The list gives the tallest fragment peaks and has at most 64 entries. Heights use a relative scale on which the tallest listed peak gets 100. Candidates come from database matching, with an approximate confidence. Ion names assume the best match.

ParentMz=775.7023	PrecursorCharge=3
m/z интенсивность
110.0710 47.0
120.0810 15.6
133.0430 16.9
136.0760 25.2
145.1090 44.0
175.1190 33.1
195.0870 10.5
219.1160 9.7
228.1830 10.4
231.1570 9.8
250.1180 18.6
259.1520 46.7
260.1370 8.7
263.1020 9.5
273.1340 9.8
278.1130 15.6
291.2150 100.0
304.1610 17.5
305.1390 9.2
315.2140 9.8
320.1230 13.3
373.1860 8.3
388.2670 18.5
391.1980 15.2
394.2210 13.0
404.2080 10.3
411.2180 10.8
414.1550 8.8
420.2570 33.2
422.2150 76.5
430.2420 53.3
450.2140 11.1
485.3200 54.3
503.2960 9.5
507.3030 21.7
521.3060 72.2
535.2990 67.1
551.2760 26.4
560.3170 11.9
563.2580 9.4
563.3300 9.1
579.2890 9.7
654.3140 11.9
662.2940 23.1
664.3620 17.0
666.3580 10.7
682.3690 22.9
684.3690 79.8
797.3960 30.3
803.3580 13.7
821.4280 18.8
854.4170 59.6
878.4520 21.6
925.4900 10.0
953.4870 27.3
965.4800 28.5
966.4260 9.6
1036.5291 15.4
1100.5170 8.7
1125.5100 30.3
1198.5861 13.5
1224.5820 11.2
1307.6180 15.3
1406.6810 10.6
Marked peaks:
- immonium H, 110.0710
- immonium F, 120.0810
- immonium C(cam), 133.0430
- immonium Y, 136.0760
- cleaved tag, 145.1090
- int(GH), 195.0870
- a1, 231.1570
- b1, 259.1520
- int(FD), 263.1020
- y1, 291.2150
- int(FDG), 320.1230
- a2, 394.2210
- b2-H2O, 404.2080
- y5²⁺, 411.2180
- y2, 420.2570
- b2, 422.2150
- y3-H2O, 503.2960
- a3, 507.3030
- y3, 521.3060
- b3, 535.2990
- y8²⁺, 563.2580
- b4-H2O, 664.3620
- y4-H2O, 666.3580
- b4, 682.3690
- y4, 684.3690
- b5, 797.3960
- y5, 821.4280
- b6, 854.4170
- y6, 878.4520
- a7, 925.4900
- b7, 953.4870
- y7, 965.4800
- b8-CH4SO, 1036.5291
- b8, 1100.5170
- y8, 1125.5100
- y9, 1224.5820
- y10-CH4SO, 1307.6180
- y11-CH4SO, 1406.6810
Leading candidate: [+144.1021]-NYIFDGVM[+15.9949]VC[+57.0215]SGHYTEK[+144.1021] with an M+1 precursor (highly likely)
Chemical formula: C97[13C]6H154N24[15N]2O31S2 | Share of listed intensity explained: 71% | Bonds covered: 16 of 16 | Precursor neutral mass: 2324.085 Da (M+1 peak)

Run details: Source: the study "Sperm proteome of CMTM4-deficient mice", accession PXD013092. Sampled organism(s): Mus musculus. Sample conditions: material: sperm; itraq mix: Cmtm4 knockout and wild type. Cleavage enzyme: trypsin. MS/MS acquired on Q Exactive.